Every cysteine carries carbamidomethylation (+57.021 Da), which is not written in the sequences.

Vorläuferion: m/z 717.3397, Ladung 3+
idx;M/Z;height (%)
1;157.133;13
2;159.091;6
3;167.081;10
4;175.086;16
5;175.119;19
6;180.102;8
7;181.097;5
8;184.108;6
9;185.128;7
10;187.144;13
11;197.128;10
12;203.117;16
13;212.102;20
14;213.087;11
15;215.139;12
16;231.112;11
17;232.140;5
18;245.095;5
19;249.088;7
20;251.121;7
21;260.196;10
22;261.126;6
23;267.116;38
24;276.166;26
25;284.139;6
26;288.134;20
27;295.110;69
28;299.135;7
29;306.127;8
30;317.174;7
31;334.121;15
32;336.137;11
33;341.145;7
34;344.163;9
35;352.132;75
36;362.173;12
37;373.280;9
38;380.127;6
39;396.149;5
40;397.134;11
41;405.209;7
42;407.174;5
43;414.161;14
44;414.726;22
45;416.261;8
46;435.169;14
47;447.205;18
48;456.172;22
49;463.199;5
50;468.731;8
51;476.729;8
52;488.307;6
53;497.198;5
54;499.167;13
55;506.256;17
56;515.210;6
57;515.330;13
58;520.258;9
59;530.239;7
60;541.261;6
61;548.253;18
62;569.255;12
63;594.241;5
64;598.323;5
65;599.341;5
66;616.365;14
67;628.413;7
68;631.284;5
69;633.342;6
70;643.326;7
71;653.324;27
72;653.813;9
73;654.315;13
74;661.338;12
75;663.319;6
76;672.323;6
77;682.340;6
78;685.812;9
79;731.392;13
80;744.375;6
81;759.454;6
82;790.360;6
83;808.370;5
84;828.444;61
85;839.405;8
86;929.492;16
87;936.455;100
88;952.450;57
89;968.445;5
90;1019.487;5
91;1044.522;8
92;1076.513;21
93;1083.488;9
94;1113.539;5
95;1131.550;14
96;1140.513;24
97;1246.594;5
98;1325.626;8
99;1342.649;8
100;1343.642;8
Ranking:
  LTM[Oxidation]WIM[Oxidation]PNSDTPDQDLLK (very high)
Elemental formula: C93H148N22O32S2 | Calculated mass: 2149.0071 Da | Explained intensity: 35% | Cleavages seen: 14 of 17 | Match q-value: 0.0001 | Source protein: Extracellular solute-binding protein family 1 (Cthe_1020, A3DE73) | Position in protein: 52-69 | Precursor neutral mass: 2148.997 Da | Stretches of unproven order: L1-T2, P7-N8, L17-K18
Matched peaks: 159.091 (Imm-W) | 187.144 (y3²⁺) | 197.128 (b2-H2O) | 215.139 (b2) | 260.196 (y2) | 299.135 (internal PNS) | 341.145 (internal PDQ) | 344.163 (b3-H2O) | 362.173 (b3) | 373.280 (y3) | 414.161 (internal PNSD) | 414.726 (y7²⁺) | 435.169 (internal TM[Oxidation]W) | 447.205 (internal M[Oxidation]WI) | 456.172 (internal PDQD) | 488.307 (y4) | 515.210 (internal PNSDT) | 520.258 (a4) | 530.239 (b4-H2O) | 548.253 (b4) | 569.255 (internal PDQDL) | 594.241 (internal M[Oxidation]WIM[Oxidation]) | 599.341 (y5-NH3) | 616.365 (y5) | 633.342 (a5) | 643.326 (b5-H2O) | 661.338 (b5) | 663.319 (y12-NH3²⁺) | 682.340 (internal PDQDLL) | 731.392 (y6) | 744.375 (b6-CH4SO) | 790.360 (b6-H2O) | 808.370 (b6) | 828.444 (y7) | 929.492 (y8) | 968.445 (y16²⁺) | 1044.522 (y9) | 1113.539 (y10-H2O) | 1131.550 (y10) | 1325.626 (y12-NH3) | 1342.649 (y12) | 1343.642 (y12 13C)

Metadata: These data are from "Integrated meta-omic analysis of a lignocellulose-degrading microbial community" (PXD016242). Sample details: organism: SEM1b microbial consortium (Ruminiclostridium thermocellum, Coprothermobacter proteolyticus, Methanothermobacter thermautotrophicus and others); material: cells from culture; medium: spruce cellulose medium; time: 18 h. The digestion used trypsin. Spectra were recorded on Q Exactive using HCD fragmentation.